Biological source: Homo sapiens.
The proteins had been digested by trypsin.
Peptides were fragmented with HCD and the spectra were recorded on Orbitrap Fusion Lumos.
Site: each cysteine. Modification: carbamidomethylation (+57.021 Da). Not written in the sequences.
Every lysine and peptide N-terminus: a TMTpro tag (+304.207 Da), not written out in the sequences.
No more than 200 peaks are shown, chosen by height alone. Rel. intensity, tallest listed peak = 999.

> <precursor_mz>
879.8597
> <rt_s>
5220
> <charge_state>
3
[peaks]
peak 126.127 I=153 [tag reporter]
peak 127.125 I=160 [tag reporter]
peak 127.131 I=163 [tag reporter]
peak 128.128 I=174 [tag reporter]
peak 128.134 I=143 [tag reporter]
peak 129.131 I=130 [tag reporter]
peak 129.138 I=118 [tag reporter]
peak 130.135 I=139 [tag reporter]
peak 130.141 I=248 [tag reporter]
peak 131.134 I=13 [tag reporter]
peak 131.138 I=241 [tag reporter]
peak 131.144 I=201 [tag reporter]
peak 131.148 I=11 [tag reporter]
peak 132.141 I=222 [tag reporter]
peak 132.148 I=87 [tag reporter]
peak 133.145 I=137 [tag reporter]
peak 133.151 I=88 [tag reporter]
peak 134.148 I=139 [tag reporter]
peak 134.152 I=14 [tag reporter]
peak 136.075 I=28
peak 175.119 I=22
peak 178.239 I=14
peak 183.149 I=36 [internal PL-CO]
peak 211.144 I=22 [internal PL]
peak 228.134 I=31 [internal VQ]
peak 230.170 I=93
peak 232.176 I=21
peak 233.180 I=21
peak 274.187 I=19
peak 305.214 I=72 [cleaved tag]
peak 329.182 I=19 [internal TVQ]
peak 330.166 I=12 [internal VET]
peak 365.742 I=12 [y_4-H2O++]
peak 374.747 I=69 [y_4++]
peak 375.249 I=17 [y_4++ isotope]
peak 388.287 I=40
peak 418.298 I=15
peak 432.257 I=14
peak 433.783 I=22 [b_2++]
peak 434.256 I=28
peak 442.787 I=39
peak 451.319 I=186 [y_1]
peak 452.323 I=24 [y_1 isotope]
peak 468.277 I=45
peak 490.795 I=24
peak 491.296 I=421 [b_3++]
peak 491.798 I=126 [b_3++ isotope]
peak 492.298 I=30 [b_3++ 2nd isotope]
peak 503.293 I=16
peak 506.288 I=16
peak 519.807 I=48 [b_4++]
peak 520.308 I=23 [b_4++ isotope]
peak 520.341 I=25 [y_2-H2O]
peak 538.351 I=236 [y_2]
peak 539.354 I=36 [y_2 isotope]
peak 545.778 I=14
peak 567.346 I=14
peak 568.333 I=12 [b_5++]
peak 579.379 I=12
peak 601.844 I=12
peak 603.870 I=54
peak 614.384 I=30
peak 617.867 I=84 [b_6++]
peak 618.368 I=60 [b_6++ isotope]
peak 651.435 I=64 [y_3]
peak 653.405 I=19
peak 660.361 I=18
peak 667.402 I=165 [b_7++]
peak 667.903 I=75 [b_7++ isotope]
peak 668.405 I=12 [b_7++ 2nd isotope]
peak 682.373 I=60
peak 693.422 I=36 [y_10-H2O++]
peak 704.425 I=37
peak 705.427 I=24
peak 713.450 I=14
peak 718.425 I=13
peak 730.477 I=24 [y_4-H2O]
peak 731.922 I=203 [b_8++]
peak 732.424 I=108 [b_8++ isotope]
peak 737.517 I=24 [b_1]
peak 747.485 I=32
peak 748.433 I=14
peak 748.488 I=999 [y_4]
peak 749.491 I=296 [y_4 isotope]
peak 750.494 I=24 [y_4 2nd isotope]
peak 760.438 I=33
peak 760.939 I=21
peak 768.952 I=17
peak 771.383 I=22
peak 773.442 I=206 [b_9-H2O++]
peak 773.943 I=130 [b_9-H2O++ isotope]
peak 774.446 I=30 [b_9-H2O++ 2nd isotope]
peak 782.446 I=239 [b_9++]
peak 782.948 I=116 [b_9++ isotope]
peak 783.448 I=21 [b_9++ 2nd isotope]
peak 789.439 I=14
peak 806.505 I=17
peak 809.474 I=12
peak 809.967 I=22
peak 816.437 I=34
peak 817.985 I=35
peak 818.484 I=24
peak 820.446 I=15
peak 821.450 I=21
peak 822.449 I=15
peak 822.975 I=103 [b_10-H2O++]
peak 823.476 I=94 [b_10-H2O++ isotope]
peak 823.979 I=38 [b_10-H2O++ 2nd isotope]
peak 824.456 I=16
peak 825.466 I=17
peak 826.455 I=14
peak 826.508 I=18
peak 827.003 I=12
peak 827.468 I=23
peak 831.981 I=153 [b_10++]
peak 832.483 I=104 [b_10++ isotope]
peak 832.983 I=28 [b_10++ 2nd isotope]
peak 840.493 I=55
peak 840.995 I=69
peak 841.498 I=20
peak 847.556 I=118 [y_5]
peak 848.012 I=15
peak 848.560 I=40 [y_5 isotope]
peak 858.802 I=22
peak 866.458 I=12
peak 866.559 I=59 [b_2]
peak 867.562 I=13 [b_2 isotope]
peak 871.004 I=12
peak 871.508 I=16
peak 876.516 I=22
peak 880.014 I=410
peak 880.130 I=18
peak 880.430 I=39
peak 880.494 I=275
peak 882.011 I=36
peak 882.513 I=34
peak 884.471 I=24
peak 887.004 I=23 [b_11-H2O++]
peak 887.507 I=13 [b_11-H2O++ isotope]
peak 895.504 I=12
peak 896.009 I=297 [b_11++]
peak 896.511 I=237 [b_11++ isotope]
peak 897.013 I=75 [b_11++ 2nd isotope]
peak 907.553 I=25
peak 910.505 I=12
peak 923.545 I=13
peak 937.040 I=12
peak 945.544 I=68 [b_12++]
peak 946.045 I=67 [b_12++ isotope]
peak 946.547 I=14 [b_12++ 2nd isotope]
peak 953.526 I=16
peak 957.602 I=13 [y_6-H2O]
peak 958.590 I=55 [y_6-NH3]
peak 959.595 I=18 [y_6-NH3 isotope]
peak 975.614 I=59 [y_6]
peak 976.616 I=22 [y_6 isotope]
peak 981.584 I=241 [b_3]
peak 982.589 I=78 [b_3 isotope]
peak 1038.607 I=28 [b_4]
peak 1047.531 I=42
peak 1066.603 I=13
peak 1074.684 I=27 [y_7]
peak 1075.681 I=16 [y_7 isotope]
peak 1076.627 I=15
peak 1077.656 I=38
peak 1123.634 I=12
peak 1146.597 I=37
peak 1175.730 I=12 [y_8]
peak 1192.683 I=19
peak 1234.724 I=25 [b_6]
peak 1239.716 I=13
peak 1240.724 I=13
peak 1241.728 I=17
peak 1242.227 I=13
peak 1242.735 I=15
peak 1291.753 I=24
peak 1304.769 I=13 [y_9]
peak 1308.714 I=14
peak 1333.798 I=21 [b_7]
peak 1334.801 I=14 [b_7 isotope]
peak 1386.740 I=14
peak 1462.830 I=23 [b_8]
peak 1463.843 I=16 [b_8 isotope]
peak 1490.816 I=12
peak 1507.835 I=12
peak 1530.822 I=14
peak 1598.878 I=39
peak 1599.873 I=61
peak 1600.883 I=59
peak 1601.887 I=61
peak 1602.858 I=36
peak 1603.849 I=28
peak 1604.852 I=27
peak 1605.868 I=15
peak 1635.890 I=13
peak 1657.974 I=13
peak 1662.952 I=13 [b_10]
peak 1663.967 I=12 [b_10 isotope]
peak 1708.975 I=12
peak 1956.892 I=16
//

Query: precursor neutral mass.
2636.557 Da, where the mass equals 3 times (m/z − 1.00728).

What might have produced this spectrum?
1. KEN(deam)GPVVETVQVPLSK, firm, 99%

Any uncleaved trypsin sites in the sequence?
It contains 1, located after K1.

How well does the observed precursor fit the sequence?
The error is +0.1 ppm relative to the theoretical m/z of 879.8596.